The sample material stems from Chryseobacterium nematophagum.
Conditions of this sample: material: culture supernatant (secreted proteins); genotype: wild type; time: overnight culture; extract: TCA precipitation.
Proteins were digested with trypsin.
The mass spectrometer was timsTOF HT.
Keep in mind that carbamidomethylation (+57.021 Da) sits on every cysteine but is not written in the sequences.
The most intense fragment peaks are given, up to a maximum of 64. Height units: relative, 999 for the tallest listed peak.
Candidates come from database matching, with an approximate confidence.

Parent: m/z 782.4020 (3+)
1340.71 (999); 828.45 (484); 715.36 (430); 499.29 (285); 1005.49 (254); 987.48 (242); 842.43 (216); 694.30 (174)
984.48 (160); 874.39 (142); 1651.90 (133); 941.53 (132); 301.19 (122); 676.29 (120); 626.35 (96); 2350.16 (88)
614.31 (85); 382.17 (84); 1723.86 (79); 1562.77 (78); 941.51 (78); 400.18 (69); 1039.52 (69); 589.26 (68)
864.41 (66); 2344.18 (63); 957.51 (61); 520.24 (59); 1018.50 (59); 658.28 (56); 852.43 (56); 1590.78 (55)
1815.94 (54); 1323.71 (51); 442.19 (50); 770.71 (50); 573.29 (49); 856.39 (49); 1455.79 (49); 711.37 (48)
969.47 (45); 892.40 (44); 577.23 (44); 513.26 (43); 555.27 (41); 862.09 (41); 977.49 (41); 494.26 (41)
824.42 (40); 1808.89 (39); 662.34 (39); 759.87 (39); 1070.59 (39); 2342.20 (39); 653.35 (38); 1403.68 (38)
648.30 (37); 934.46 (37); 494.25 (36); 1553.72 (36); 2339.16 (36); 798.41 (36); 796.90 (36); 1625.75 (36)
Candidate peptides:
  VDAFSSSPTIPSSQLITDPTPGK | 90%
PTMs: none | Chemical formula: C103H165N25O37 | Precursor mass error: +1.9 ppm | Intensity explained: 63% | Cleavages seen: 10 of 22 | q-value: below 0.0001 | Order not fixed by the main ion series: V1-S5, P8-T9, P11-Q14, P19-T20, P21-K23
Matched peaks: y3 +PGK (301.19), y5 +PT (499.29), y6 +D (614.31), y7 +T (715.36), y8 +I (828.45), y9 +L (941.53), y13 (1340.71), y16 +PTI (1651.90), b5 (520.24), b7 +SS (694.30), b9 +PT (892.40), b10 +I (1005.49), y13-NH3^2+ (662.34), b6-H2O (589.26), b7-H2O (676.29), b9-H2O (874.39), b10-H2O (987.48), a9 (864.41), a10 (977.49), PSSQ internal (400.18), PSSQL internal (513.26), PSSQLI internal (626.35)